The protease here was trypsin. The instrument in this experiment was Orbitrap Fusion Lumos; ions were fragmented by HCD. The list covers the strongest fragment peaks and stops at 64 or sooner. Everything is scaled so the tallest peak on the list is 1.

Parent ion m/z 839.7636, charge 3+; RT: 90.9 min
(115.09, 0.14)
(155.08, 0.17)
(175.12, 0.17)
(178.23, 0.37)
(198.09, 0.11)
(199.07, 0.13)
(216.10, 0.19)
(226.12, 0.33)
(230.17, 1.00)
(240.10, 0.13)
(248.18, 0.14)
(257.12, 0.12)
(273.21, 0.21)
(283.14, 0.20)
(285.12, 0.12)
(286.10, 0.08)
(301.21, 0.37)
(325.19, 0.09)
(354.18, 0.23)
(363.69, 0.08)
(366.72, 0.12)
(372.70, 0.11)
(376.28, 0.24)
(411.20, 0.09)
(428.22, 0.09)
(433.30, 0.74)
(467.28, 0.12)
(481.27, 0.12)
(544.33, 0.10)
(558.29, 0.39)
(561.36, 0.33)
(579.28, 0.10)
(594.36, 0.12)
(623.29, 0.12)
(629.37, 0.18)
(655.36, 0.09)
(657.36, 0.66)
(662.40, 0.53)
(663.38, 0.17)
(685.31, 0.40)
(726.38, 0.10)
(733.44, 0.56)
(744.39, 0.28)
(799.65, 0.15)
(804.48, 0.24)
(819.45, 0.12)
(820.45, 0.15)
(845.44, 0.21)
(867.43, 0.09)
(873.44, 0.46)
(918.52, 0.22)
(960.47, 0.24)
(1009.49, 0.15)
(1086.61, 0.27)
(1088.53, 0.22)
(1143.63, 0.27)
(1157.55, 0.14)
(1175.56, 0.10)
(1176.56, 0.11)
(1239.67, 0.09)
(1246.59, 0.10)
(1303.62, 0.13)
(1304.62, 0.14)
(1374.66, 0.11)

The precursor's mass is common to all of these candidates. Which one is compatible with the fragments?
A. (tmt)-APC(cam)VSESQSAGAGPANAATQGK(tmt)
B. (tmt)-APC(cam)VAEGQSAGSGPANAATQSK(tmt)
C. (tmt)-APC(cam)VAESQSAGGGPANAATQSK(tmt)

A, peptide (tmt)-APC(cam)VSESQSAGAGPANAATQGK(tmt).

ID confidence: almost certain, 99%
Peak annotations:
- GP internal, 155.08
- SQ-H2O internal, 198.09
- SQ internal, 216.10
- AGP internal, 226.12
- intact tag, 230.17
- ANA internal, 257.12
- a1, 273.21
- PAN internal, 283.14
- b1, 301.21
- PANA internal, 354.18
- y1, 376.28
- y2, 433.30
- y3-NH3, 544.33
- b3, 558.29
- y3, 561.36
- a4, 629.37
- b4, 657.36
- y4, 662.40
- b5-H2O, 726.38
- y5, 733.44
- b5, 744.39
- y6, 804.48
- a6, 845.44
- b6, 873.44
- y7, 918.52
- b7, 960.47
- y9, 1086.61
- b8, 1088.53
- y10, 1143.63
- b9-H2O, 1157.55
- b9, 1175.56
- b9 isotope, 1176.56
- b10, 1246.59
- b11, 1303.62
- b11 isotope, 1304.62
- b12, 1374.66